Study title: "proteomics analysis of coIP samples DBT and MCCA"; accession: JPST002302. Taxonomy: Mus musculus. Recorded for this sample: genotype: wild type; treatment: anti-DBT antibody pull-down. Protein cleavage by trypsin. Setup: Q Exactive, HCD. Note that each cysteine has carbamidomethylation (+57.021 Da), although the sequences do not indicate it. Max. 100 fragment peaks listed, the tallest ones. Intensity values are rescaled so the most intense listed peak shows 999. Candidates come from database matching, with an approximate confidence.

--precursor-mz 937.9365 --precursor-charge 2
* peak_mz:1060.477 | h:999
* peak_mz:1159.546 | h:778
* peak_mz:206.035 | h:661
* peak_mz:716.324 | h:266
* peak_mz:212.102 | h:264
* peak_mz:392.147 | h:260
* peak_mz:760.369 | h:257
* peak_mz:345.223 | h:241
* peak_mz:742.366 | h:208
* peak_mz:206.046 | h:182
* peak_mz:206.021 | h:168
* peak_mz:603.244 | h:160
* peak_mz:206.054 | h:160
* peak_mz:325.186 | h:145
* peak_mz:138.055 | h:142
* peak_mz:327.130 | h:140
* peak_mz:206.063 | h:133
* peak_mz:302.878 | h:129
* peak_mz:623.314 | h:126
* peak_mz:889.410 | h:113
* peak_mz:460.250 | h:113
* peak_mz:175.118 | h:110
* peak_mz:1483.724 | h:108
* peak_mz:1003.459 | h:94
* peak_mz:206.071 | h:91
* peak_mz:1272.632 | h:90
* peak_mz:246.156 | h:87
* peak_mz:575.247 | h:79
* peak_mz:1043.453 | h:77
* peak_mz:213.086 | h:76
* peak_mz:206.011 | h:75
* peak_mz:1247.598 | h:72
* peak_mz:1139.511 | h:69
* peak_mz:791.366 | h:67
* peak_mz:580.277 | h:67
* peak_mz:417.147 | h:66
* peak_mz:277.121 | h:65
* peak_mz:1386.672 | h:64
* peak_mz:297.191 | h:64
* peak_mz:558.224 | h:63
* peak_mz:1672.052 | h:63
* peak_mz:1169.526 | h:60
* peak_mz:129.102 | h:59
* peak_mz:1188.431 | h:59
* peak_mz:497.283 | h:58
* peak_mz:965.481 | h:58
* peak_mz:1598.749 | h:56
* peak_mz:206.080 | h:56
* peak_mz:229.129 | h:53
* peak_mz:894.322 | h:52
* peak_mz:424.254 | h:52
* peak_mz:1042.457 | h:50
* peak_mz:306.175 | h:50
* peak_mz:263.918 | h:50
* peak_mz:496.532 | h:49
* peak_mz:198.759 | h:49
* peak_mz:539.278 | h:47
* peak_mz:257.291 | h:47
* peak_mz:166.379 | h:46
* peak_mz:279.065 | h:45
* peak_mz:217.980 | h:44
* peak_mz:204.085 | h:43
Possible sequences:
1) IM[Dioxidation]DPNIVGNEHYDVAR [strong, 90%]
Modified residues: dioxidation on M2 | Intensity explained: 64% | Backbone bonds with an ion: 14 of 15 | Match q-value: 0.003 | From protein: ATP synthase F(1) complex catalytic subunit beta, mitochondrial (Atp5f1b, P56480) | Species: Mus musculus | Precursor neutral mass: 1873.858 Da
Matched peaks:
y1 175.118
y2 246.156
y3 345.223
y4 460.250
y5 623.314
y6 760.369
y7 889.410
y8 1003.459
y9 1060.477
y10 1159.546
y10^2 580.277
y11 1272.632
y12 1386.672
y13 1483.724
y13^2 742.366
y14 1598.749
b2 277.121
b3 392.147
b5 603.244
b6 716.324
y2-17 229.129
y9-17 1043.453
y14-17^2 791.366
a5 575.247
internal PN 212.102
internal DP 213.086
internal M[Dioxidation]D 279.065
internal PNI 325.186
internal DPN 327.130
internal PNIV 424.254